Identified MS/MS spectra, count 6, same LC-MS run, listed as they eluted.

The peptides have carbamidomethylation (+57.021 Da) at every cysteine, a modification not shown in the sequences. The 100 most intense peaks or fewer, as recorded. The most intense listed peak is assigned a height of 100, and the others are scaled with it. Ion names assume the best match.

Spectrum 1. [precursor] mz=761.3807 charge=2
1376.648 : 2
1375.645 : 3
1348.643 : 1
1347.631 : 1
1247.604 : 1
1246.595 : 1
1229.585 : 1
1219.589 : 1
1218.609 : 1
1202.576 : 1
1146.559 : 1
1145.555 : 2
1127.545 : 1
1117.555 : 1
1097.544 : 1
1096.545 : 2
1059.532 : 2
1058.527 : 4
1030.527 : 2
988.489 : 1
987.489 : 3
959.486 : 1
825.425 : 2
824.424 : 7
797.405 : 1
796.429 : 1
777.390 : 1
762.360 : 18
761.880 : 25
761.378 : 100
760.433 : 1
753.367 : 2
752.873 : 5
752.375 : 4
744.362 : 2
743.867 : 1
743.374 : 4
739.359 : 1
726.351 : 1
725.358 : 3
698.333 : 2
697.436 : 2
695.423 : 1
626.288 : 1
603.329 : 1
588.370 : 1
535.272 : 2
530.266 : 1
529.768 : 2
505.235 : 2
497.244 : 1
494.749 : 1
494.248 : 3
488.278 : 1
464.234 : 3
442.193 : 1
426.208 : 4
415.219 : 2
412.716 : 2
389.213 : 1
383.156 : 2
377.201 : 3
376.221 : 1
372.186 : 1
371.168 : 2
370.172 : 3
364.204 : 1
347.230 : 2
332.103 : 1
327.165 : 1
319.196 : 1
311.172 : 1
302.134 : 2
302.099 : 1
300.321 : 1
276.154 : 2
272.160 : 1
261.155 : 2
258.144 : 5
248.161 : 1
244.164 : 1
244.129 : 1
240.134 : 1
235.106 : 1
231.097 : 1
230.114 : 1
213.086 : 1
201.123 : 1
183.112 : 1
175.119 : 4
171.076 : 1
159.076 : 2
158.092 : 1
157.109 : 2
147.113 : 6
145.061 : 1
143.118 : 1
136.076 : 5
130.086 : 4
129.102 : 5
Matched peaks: 129.102 y1-H2O; 130.086 y1-NH3; 136.076 immonium Y; 147.113 y1; 159.076 int. AS; 213.086 int. TE-H2O; 231.097 int. TE; 235.106 int. YA; 258.144 y2-H2O; 276.154 y2; 377.201 y3; 412.716 b8^2+; 426.208 b4; 464.234 y4; 494.248 b9^2+; 494.749 b9^2+ isotope; 497.244 b5; 529.768 b10^2+; 530.266 b10^2+ isotope; 535.272 y5; 626.288 b6; 698.333 y6; 725.358 b7; 752.375 prec-H2O^2+; 752.873 prec-NH3^2+; 761.378 prec^2+; 761.880 prec^2+ isotope; 796.429 a8; 797.405 y7; 824.424 b8; 825.425 b8 isotope; 959.486 a9; 987.489 b9; 988.489 b9 isotope; 1030.527 a10; 1058.527 b10; 1059.532 b10 isotope; 1096.545 y10; 1097.544 y10 isotope; 1117.555 a11; 1127.545 b11-H2O; 1145.555 b11; 1146.559 b11 isotope; 1218.609 a12; 1229.585 b12-NH3; 1246.595 b12; 1247.604 b12 isotope; 1347.631 y13-H2O; 1348.643 y13-H2O isotope; 1375.645 b13; 1376.648 b13 isotope
Plausible peptides:
  RPGDAEVVYASTEK (0.99)
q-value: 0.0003 | Observed mass: 1520.747 Da | Residues whose order the peaks leave open: R1-D4

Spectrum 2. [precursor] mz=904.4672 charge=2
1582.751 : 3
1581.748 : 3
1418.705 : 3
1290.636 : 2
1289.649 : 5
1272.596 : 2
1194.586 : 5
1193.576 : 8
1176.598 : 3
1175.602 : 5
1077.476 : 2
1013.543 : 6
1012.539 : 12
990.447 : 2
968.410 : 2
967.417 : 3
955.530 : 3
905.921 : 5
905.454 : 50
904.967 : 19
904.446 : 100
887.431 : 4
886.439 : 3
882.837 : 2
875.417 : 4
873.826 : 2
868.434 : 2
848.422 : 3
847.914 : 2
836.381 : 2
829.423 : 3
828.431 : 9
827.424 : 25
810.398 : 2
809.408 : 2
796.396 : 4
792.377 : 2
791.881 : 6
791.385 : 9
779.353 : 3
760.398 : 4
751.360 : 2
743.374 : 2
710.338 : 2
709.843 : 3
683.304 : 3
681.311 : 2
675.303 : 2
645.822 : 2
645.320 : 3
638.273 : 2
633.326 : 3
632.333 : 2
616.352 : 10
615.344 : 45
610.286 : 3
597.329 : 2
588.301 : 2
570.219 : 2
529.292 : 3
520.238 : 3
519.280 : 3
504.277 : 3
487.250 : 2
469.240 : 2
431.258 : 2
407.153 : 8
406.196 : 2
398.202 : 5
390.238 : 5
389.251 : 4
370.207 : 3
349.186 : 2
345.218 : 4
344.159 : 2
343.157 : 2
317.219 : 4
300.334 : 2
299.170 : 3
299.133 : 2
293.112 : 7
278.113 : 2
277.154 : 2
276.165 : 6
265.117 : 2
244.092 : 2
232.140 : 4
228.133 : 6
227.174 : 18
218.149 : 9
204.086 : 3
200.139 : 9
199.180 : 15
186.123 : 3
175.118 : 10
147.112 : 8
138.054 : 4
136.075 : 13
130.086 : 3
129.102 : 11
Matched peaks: 129.102 y1-H2O; 130.086 y1-NH3; 136.075 immonium Y; 147.112 y1; 186.123 int. GK; 199.180 a2; 200.139 y2-H2O; 218.149 y2; 227.174 b2; 244.092 int. EN; 265.117 int. YE-CO; 277.154 int. LY; 278.113 int. NY; 293.112 int. YE; 299.133 int. PSN; 317.219 y3; 349.186 int. YGK; 390.238 b3; 398.202 int. GKPD; 406.196 int. LYE; 407.153 int. YEN; 431.258 y4; 469.240 int. PSNVA; 519.280 b4; 520.238 int. LYEN; 570.219 int. YENY; 588.301 y11^2+; 597.329 y6-H2O; 615.344 y6; 616.352 y6 isotope; 633.326 b5; 645.320 y12^2+; 645.822 y12^2+ isotope; 709.843 y13^2+; 710.338 y13^2+ isotope; 779.353 b6-NH3; 791.385 y14^2+; 791.881 y14^2+ isotope; 792.377 y14^2+ 2nd isotope; 796.396 b6; 809.408 y8-H2O; 810.398 y8-NH3; 827.424 y8; 828.431 y8 isotope; 836.381 b7-NH3; 847.914 y15^2+; 848.422 y15^2+ isotope; 955.530 y9; 1012.539 y10; 1013.543 y10 isotope; 1175.602 y11; 1176.598 y11 isotope; 1193.576 b10; 1194.586 b10 isotope; 1272.596 y12-NH3; 1289.649 y12; 1290.636 b11; 1418.705 y13; 1581.748 y14; 1582.751 y14 isotope
Plausible peptides:
  ILYENYGKPDPSNVAK (0.99)
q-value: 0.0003 | Observed mass: 1806.920 Da | Residues whose order the peaks leave open: P9-D10

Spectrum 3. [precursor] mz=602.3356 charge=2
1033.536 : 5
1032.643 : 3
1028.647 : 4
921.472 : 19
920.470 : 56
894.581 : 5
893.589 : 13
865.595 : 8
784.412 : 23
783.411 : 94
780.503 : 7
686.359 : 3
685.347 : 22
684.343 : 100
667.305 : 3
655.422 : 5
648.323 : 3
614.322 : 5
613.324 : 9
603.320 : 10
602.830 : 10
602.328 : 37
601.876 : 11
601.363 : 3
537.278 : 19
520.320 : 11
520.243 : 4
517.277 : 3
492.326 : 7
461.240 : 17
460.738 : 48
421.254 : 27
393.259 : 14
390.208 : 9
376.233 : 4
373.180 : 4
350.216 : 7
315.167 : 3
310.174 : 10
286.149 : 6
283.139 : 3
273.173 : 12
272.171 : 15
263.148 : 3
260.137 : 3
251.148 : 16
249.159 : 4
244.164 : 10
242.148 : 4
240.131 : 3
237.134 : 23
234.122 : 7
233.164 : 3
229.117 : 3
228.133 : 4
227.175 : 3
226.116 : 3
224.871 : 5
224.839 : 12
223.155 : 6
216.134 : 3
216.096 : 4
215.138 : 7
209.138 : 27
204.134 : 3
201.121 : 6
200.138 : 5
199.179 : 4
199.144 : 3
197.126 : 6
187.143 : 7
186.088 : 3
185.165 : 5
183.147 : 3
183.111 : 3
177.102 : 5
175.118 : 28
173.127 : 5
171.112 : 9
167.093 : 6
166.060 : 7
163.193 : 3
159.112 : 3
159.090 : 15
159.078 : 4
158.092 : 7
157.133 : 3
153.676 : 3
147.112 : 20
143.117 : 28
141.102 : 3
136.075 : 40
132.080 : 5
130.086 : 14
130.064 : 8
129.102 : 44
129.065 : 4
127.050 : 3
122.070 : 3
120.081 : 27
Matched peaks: 120.081 immonium F; 143.117 a2; 158.092 y1-NH3; 171.112 b2; 175.118 y1; 199.179 int. LI-CO; 209.138 int. HV-CO; 216.096 int. SQ; 223.155 int. IH-CO; 227.175 int. LI; 237.134 int. HV; 251.148 int. IH; 286.149 y2-NH3; 350.216 int. IHV; 373.180 y3-NH3; 390.208 y3; 393.259 a4; 421.254 b4; 460.738 y7^2+; 461.240 y7^2+ isotope; 492.326 a5; 517.277 y8^2+; 520.243 y4-NH3; 520.320 b5; 537.278 y4; 602.328 prec^2+; 602.830 prec^2+ isotope; 684.343 y5; 685.347 y5 isotope; 783.411 y6; 784.412 y6 isotope; 920.470 y7; 921.472 y7 isotope
Plausible peptides:
  GLIHVFFSQR (0.99)
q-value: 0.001 | Observed mass: 1202.657 Da | Residues whose order the peaks leave open: G1-L2, S8-Q9

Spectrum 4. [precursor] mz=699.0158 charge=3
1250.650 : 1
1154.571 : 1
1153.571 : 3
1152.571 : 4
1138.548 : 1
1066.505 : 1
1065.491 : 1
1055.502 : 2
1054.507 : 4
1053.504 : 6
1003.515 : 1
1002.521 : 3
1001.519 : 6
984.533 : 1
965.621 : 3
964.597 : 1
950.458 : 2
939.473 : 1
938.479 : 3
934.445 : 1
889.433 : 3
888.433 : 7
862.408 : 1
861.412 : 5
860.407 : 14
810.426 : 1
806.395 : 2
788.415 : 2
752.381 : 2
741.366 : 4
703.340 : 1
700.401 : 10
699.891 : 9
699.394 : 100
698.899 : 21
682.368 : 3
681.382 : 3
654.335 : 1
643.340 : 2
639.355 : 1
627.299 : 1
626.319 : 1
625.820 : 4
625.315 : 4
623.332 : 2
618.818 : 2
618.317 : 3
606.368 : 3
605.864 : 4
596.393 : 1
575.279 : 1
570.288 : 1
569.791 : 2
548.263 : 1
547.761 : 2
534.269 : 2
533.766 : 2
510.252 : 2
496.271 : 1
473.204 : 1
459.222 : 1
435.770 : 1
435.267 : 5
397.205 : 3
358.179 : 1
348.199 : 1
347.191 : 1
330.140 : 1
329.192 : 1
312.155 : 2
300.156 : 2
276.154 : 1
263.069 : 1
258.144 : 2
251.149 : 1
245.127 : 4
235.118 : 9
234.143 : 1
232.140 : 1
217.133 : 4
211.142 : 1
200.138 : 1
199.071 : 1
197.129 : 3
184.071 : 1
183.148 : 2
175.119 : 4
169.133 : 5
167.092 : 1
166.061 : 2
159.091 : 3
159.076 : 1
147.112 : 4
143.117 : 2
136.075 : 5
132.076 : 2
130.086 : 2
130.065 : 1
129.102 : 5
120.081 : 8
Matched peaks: 120.081 immonium F; 159.076 b2; 175.119 y1; 348.199 int. PHL; 547.761 b10^2+; 548.263 b10^2+ isotope; 569.791 y9^2+; 570.288 y9^2+ isotope; 618.317 y10^2+; 618.818 y10^2+ isotope; 654.335 y5; 741.366 y6; 810.426 y13^2+; 860.407 b8; 861.412 b8 isotope; 862.408 b8 2nd isotope; 888.433 y7; 889.433 y7 isotope; 1001.519 y8; 1002.521 y8 isotope
Plausible peptides:
  ASSETIRDPHLFSFAFNR (0.99)
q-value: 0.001 | Observed mass: 2094.026 Da | Residues whose order the peaks leave open: A1-S2, S3-T5, I6-D8, F14-N17
Likely also present: FPVDSVELYAEK (2+, m/z 698.85): 147.112 y1; 245.127 b2; 276.154 y2; 347.191 y3; 459.222 b4; 510.252 y4; 752.381 y6; 938.479 y8; 1053.504 y9; 1152.571 y10

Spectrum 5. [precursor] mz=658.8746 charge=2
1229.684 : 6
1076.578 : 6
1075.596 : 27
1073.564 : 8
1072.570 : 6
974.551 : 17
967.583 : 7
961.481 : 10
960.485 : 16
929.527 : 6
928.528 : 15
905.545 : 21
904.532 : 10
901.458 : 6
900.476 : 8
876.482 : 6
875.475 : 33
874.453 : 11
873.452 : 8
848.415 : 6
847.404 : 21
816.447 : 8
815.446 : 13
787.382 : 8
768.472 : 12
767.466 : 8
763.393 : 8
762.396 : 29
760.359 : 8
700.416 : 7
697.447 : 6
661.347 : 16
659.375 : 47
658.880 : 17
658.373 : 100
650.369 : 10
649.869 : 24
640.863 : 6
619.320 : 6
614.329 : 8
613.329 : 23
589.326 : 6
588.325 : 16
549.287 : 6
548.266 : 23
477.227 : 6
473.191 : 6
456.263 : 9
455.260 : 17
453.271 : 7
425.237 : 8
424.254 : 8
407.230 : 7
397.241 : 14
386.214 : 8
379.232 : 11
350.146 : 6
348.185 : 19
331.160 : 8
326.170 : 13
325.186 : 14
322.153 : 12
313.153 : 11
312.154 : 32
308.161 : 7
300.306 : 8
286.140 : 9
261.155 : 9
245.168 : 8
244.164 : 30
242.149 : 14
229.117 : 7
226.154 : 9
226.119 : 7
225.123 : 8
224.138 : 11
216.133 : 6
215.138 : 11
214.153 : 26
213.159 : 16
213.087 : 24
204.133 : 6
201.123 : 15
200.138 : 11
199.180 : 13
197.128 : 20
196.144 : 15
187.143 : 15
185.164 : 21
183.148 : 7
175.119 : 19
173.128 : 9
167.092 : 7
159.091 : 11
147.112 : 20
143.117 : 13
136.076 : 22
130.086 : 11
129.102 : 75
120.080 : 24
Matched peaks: 129.102 y1-H2O; 130.086 y1-NH3; 147.112 y1; 214.153 a2; 224.138 b2-H2O; 225.123 b2-NH3; 242.149 b2; 261.155 y2; 325.186 b3-H2O; 326.170 b3-NH3; 331.160 y3-NH3; 348.185 y3; 424.254 b4-H2O; 425.237 b4-NH3; 477.227 y4; 548.266 y5; 649.869 prec-H2O^2+; 650.369 prec-H2O^2+ isotope; 661.347 y6; 762.396 y7; 763.393 y7 isotope; 875.475 y8; 876.482 y8 isotope; 974.551 y9; 1075.596 y10
Plausible peptides:
  QLTVLTLAESNK (0.99)
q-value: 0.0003 | Observed mass: 1315.735 Da | Residues whose order the peaks leave open: Q1-L2

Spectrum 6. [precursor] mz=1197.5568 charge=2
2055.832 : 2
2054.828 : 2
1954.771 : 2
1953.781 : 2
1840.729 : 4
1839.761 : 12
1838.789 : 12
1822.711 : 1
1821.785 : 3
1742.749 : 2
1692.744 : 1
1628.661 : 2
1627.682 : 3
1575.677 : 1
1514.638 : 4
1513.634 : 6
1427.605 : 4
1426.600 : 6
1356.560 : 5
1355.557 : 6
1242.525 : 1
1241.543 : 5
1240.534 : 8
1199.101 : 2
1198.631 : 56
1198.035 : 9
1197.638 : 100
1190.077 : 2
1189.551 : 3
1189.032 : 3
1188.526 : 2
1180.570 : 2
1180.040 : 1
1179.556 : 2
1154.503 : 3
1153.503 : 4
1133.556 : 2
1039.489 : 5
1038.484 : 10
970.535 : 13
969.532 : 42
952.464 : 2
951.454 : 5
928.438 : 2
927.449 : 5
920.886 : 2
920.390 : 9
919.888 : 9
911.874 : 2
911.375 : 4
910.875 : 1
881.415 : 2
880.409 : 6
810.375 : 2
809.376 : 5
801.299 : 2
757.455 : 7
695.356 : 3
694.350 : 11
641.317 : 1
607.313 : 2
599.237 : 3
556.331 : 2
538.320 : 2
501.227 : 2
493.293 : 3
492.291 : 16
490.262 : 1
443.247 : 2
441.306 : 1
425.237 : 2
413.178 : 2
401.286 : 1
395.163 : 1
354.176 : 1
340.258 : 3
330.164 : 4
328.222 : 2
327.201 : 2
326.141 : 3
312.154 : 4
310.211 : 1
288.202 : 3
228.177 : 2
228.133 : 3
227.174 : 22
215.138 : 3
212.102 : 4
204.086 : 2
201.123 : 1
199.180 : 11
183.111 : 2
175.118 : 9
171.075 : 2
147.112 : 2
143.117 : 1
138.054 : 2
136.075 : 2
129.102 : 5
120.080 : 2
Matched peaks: 120.080 immonium F; 175.118 y1; 199.180 a2; 212.102 int. PN; 215.138 int. IT; 227.174 b2; 228.177 b2 isotope; 288.202 y2; 310.211 int. LIT-H2O; 312.154 int. ITD-H2O; 326.141 int. PNN; 328.222 int. LIT; 330.164 int. ITD; 340.258 b3; 413.178 int. PNNS; 441.306 b4; 443.247 int. LITD; 492.291 y4; 493.293 y4 isotope; 538.320 b5-H2O; 556.331 b5; 599.237 int. PNNSAD; 607.313 y5; 694.350 y6; 695.356 y6 isotope; 809.376 y7; 810.375 y7 isotope; 880.409 y8; 881.415 y8 isotope; 910.875 y18-H2O^2+; 911.375 y18-NH3^2+; 911.874 y18-NH3^2+ isotope; 919.888 y18^2+; 920.390 y18^2+ isotope; 920.886 y18^2+ 2nd isotope; 951.454 y9; 952.464 y9 isotope; 1038.484 y10; 1039.489 y10 isotope; 1153.503 y11; 1154.503 y11 isotope; 1240.534 y12; 1241.543 y12 isotope; 1355.557 y13; 1356.560 y13 isotope; 1426.600 y14; 1427.605 y14 isotope; 1513.634 y15; 1514.638 y15 isotope; 1627.682 y16; 1838.789 y18; 1953.781 y19; 1954.771 y19 isotope; 2054.828 y20; 2055.832 y20 isotope
Plausible peptides:
  ILITDPNNSADSDSAADSDGFLR (0.99)
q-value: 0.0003 | Observed mass: 2393.099 Da | Residues whose order the peaks leave open: P6-N7, G20-F21

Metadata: The analysed material came from Arabidopsis thaliana. The study looks for proteins that interact with QQS during Arabidopsis pollen development. Anther proteins from wild type and from plants overexpressing tagged QQS (35S:QQS-Flag or 35S:QQS-GFP) at flower stages 12-15 were immunoprecipitated with anti-Flag or GFP-Trap beads and analysed by mass spectrometry. Sample details: material: anthers; time: flower stage 12-15; extract: immunoprecipitate. Peptides were generated by digestion with trypsin. Precursors were fragmented using HCD; instrument: LTQ.